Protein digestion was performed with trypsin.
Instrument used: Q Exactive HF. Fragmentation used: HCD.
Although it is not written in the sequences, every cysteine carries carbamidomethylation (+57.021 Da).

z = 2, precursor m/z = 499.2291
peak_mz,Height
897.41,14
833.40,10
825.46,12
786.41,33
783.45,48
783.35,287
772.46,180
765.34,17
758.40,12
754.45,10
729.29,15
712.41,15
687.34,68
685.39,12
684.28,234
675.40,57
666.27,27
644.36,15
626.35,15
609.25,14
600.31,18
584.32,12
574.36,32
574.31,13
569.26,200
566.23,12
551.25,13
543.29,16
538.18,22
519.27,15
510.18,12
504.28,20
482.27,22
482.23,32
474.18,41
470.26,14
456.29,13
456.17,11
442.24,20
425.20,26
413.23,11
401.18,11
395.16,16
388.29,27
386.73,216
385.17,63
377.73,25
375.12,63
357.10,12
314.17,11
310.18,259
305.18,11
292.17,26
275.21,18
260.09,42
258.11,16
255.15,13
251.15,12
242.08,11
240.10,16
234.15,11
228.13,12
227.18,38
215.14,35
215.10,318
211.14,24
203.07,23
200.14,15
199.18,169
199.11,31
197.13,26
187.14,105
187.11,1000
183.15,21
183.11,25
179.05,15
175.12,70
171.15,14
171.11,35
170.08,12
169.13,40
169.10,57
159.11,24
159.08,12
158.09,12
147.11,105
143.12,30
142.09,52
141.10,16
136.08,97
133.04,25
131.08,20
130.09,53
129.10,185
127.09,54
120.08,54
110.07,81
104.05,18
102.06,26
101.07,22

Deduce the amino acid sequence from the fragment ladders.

The precursor sits at m/z 499.2291 with charge 2+, so the neutral mass is 996.444 Da.

From a start of water plus a proton (19.018), the y ions read from the C-terminal end:
y1 147.11: +128.09 = K
y2 310.18: +163.07 = Y
y3 425.20: +115.02 = D
y4 482.23: +57.03 = G
y5 569.26: +87.03 = S
y6 684.28: +115.02 = D
y7 783.35: +99.07 = V
Last y ion to whole peptide (MH+): 214.10 = maybe D + V; order not shown

In the b series, reading runs from the N-terminus and begins at a proton (1.007):
b2 215.10: +214.09 = maybe D + V; order not shown
b3 314.17: +99.07 = V

Result: [gap 214.09]VDSGDYK, incomplete where a mass is shown.

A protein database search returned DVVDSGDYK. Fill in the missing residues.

DV weighs 214.095, for the gap of 214.09.
Whole peptide: calculated 996.440 Da, measured 996.444.

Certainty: confident, 99%
Labelled peaks: y1-H2O = 129.10, y1-NH3 = 130.09, imm(Y) = 136.08, y1 = 147.11, a2 = 187.11, internal-DS = 203.07, b2 = 215.10, internal-DSG-H2O = 242.08, internal-DSG = 260.09, y2-H2O = 292.17, y2 = 310.18, b3 = 314.17, internal-DSGD = 375.12, y3 = 425.20, y4 = 482.23, y5-H2O = 551.25, y5 = 569.26, y6-H2O = 666.27, y6 = 684.28, y7-H2O = 765.34, y7 = 783.35
Likely co-fragmented peptide: LPVSGPPSSR, charge 2, m/z 498.78; its peaks: y1 = 175.12, b2 = 211.14, y5 = 543.29, y6 = 600.31, y7 = 687.34, y8 = 786.41